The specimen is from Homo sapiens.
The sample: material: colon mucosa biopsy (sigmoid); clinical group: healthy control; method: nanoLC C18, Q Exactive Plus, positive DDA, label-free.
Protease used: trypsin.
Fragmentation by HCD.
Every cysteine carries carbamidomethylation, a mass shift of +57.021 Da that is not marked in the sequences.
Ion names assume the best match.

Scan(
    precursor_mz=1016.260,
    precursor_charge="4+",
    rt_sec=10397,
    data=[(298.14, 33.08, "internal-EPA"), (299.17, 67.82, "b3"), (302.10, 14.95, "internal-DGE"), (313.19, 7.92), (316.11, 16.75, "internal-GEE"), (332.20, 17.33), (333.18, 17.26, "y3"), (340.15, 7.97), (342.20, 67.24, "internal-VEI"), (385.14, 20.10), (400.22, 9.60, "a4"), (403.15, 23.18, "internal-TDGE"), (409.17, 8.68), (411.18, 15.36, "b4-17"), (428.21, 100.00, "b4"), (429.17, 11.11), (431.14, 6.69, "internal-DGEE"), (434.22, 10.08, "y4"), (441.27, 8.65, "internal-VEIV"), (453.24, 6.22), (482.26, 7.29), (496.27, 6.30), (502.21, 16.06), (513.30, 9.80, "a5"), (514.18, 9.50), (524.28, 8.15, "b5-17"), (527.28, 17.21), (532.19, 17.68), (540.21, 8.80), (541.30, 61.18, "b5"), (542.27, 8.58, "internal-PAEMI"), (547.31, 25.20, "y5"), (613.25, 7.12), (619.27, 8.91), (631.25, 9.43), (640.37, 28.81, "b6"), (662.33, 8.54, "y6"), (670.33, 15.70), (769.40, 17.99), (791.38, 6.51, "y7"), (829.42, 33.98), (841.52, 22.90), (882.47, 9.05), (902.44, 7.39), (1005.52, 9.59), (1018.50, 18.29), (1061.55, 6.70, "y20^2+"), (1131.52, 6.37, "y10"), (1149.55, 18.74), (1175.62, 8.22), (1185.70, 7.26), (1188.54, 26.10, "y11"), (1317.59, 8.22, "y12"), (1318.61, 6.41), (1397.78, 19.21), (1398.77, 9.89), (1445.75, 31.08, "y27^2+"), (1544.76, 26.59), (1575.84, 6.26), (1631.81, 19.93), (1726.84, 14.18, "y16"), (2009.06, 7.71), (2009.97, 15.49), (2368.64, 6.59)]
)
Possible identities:
1) AQVEIVTDGEEPAEMIQVLGPKPALKEGNPEEDLTADK isolated at M+1 - uncertain
2) AQVEIVTDGEEPAEMIQ(deam)VLGPKPALKEGNPEEDLTADK - uncertain
The 1 Da shift has two readings: isotope or deamidation.
Source protein: Macrophage-capping protein (CAPG, P40121); Location: 206-243; Protein's organism: Homo sapiens; Measured neutral mass: 4061.011 Da (M+1 peak)